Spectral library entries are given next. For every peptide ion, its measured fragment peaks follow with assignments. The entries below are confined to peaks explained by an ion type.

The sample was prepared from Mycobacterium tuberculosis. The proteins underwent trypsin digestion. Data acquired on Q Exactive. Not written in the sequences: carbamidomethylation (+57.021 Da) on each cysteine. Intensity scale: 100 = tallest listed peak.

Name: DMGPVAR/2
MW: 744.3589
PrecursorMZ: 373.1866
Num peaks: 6
175.119 41 y1
219.080 54 a2
246.158 11 y2
345.226 13 y3
442.284 18 y4
499.299 100 y5
Match probability: 99%

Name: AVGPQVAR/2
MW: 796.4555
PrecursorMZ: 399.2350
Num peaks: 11
101.072 21 imm(Q)
112.087 20 imm(R-NH3)
143.118 87 a2
158.091 26 y1-NH3
171.113 27 b2
175.118 69 y1
345.225 15 y3
456.256 11 y4-NH3
473.281 18 y4
570.341 21 y5
627.355 100 y6
Match probability: 99%

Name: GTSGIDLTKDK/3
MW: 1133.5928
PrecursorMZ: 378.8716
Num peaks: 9
129.103 73 y1-H2O
130.086 30 y1-NH3
131.081 100 a2
147.113 29 y1
159.076 42 b2
262.143 33 y2
445.255 42 y8^2
491.277 59 y4
719.399 69 y6
Match probability: 99%

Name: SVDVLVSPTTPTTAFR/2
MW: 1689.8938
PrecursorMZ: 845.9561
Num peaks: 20
120.082 25 imm(F)
159.112 21 a2
169.096 9 b2-H2O
175.118 41 y1
185.164 21 VL-CO internal
187.107 37 b2
213.160 21 VL internal
302.133 82 b3
328.186 37 DVL internal
373.208 17 a4
383.195 16 b4-H2O
397.210 9 PTTP internal
401.210 55 b4
496.283 17 b5-H2O
514.290 17 b5
692.365 12 y6
991.527 80 y9
1078.546 100 y10
1177.643 53 y11
1290.683 22 y12
Match probability: 99%